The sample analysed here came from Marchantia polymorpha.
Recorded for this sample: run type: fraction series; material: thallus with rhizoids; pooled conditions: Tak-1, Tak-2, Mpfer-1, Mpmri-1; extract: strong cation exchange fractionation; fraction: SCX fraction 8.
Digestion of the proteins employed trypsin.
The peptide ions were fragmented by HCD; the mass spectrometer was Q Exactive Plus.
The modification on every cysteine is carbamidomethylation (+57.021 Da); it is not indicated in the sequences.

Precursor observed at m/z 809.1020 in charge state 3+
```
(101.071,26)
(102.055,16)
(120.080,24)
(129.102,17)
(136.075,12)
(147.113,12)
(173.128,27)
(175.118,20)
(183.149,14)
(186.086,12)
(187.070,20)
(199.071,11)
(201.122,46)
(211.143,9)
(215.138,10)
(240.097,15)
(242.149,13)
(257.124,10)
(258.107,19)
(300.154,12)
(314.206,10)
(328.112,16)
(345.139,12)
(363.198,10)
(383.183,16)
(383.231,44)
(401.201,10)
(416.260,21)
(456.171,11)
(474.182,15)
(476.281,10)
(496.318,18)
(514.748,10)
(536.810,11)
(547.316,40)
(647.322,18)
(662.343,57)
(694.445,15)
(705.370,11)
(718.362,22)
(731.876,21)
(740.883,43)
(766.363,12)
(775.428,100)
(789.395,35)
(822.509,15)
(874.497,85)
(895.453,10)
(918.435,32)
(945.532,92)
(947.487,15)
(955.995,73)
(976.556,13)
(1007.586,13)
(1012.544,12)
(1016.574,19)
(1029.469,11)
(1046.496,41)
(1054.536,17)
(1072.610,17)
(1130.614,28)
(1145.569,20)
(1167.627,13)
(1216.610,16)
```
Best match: ESEQPIKELLQNAAVIDAITSR, probability 99%
Theoretical neutral mass: 2424.2860 Da
Matched intensity: 57%
Bond coverage: 13 of 21
Residues whose order the peaks leave open: E1-Q4, P5-L9, T20-S21
Identified fragments:
y(1) +R	175.118
y(3) +TS	363.198
y(4) +I	476.281
y(5) +A	547.316
y(6) +D	662.343
y(7) +I	775.428
y(8) +V	874.497
y(9) +A	945.532
y(10) +A	1016.574
y(11) +N	1130.614
y(18)^2	976.556
b(4)	474.182
b(9)	1054.536
b(10) +L	1167.627
b(12)^2 +QN	705.370
b(13)^2 +A	740.883
b(2)-18	199.071
b(3)-18	328.112
b(4)-18	456.171
b(13)-18^2	731.876
a(1)	102.055
int(PI-28)	183.149
int(NA)	186.086
int(DA)	187.070
int(PI)	211.143
int(IT)	215.138
int(EQ-18)	240.097
int(LQ)	242.149
int(NAA)	257.124
int(EQ)	258.107
int(IDA)	300.154
int(SEQ)	345.139
int(DAIT)	401.201
int(PIKELL)	694.445
imm. Q	101.071